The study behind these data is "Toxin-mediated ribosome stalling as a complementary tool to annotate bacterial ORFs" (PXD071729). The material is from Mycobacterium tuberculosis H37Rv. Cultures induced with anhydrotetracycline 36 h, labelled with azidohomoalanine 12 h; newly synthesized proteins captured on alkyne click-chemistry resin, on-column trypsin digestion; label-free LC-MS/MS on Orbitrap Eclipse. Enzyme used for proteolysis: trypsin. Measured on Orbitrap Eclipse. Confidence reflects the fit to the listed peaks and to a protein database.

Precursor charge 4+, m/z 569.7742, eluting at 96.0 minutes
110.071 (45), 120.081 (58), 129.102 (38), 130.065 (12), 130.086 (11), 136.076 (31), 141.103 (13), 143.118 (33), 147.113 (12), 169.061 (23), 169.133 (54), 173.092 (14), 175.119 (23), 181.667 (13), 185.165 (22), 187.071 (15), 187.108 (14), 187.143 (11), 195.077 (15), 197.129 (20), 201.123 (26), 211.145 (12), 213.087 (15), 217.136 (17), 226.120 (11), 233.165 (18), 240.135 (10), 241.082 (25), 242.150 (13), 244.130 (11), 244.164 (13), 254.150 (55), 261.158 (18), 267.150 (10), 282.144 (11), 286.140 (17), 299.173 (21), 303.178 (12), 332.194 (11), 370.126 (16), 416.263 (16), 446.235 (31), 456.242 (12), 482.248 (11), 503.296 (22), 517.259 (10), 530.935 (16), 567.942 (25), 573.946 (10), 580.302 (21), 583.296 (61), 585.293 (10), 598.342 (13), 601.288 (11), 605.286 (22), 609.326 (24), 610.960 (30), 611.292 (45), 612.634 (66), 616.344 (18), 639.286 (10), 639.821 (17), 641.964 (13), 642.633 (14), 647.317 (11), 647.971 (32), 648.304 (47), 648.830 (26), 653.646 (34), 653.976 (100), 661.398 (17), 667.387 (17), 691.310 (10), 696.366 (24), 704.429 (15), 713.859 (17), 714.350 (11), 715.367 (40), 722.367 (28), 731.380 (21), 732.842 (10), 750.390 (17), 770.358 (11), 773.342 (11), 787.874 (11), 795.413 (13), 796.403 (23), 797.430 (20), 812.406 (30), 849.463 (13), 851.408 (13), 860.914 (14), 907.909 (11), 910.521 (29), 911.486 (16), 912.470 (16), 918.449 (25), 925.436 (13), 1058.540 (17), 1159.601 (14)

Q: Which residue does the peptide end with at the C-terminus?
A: K, lysine.

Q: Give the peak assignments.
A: 147.113 is y1 +K, 261.158 is y2 +N, 332.194 is y3 +A, 446.235 is y4 +N, 583.296 is y5 +H, 696.366 is y6 +L, 797.430 is y7 +T, 911.486 is y8 +N, 456.242 is y8 2+, 1058.540 is y9 +F, 1159.601 is y10 +T, 580.302 is y10 2+, 648.830 is y11 2+ +H, 722.367 is y12 2+ +F, 530.935 is y13 3+ +F, 573.946 is y14 3+ +E, 187.071 is b2 +EG, 610.960 is b15 3+, 129.102 is y1-H2O, 130.086 is y1-NH3, 244.130 is y2-NH3, 639.821 is y11-H2O 2+, 713.859 is y12-NH3 2+, 851.408 is y14-H2O 2+, 169.061 is b2-H2O, 282.144 is b3-H2O, 299.173 is int GIQ, 110.071 is imm H, 120.081 is imm F, 611.292 is b15 3+ M+1

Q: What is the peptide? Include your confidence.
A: EGIQEEFFHTFNTLHNANK
Match probability: 99%
Close rivals: -

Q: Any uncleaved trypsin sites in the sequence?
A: Missed cleavages: none.

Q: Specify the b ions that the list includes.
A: b2 and b15.

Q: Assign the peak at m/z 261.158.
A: m/z 261.158 is labelled y2, which refers to the last 2 residues (NK), charge 1+.